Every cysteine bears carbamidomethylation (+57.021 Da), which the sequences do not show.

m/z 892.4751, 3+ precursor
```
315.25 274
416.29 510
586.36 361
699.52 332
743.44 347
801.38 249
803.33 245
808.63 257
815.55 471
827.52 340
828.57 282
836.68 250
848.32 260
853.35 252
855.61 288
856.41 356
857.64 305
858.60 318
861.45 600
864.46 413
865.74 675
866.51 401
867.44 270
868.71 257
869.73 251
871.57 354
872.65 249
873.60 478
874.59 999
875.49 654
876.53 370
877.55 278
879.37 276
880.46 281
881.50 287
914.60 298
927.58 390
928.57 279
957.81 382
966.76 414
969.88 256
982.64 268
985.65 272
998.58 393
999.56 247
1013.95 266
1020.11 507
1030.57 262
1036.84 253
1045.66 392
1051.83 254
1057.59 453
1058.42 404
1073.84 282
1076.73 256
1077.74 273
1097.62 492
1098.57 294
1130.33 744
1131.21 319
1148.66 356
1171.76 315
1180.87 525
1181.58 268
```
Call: SLDDAQIALAVIN(deam)TTYASQIGLTPAK (low, 40%); SLDDAQ(deam)IALAVINTTYASQIGLTPAK (very low, 35%); SLDDAQIALAVINTTYASQIGLTPAK as its M+1 isotope (very low, 10%)
Observed mass: 2674.403 Da
Ions assigned for the leading candidate: y3 = 315.25 | y4 = 416.29 | y6 = 586.36 | y7 = 699.52 | b7 = 743.44 | y8 = 827.52 | b17 2+ = 881.50 | y9 = 914.60 | b9 = 927.58 | b9 M+1 = 928.57 | y10 = 985.65 | b10 = 998.58 | b10 M+1 = 999.56 | b20 2+ = 1045.66 | b11 = 1097.62 | b11 M+1 = 1098.57 | y11 = 1148.66 | y23 2+ = 1180.87 | b23 2+ = 1181.58

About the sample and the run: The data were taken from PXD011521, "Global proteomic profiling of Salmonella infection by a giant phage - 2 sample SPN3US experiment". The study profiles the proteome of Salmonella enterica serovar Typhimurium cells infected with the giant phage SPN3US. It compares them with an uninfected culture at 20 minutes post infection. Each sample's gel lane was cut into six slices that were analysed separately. Peptides were generated by digestion with trypsin. The instrument used was LTQ Orbitrap Velos. Fragments were measured at unit resolution, so match them within 0.5 m/z.